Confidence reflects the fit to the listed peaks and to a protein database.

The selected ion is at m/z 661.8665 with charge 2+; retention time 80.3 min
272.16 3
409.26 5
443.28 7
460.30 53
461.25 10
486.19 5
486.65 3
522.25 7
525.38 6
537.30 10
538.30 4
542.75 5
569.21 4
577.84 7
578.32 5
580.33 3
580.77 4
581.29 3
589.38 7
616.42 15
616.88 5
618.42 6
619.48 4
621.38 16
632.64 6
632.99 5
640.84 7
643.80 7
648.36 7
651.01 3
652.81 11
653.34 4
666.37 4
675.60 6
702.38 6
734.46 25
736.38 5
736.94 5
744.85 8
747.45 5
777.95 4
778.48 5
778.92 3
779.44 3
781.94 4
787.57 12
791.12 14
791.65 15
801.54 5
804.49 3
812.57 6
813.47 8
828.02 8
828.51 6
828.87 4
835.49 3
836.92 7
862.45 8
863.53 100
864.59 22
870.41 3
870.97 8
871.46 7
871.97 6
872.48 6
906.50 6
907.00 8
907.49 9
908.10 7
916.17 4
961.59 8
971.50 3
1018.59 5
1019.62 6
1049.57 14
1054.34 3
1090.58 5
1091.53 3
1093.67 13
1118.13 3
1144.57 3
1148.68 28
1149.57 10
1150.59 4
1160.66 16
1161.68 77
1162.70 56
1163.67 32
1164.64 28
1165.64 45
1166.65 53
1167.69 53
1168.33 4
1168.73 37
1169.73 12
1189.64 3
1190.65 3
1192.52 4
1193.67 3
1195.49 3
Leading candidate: (tmtpro)-GC(cam)VLEWVR
ID confidence: almost certain, 99%
Competing matches: none close
Elemental formula: C53[13C]7H96N14[15N]2O15S
Theoretical neutral mass: 1321.7137 Da
Mass error: +3.6 ppm
Matched intensity: 29%
Backbone bonds with an ion: 7 of 7
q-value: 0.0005
Measured neutral mass: 1321.718 Da
Order not fixed by the main ion series: none
Labelled peaks:
y3 +WVR	460.30
y4 +E	589.38
y5 +L	702.38
y6 +V	801.54
y7 +C(cam)	961.59
b2 +(tmtpro)-GC(cam)	522.25
b3 +V	621.38
b4 +L	734.46
b5 +E	863.53
b6 +W	1049.57
b7 +V	1148.68
y3-NH3	443.28
precursor-H2O(2+)	652.81
y3 iso1	461.25
b5 iso1	864.59
b7 iso1	1149.57

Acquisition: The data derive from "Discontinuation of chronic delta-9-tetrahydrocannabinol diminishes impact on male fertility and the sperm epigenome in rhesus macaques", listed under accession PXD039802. Sample source (organism): Macaca mulatta. Sample details: run type: fraction series; material: seminal fluid; mixed conditions: pre-THC, moderate THC, heavy THC and post-discontinuation samples plus pooled reference. Digestion: trypsin. The data come from Orbitrap Fusion. Expect fragment mass errors of up to 0.5 m/z.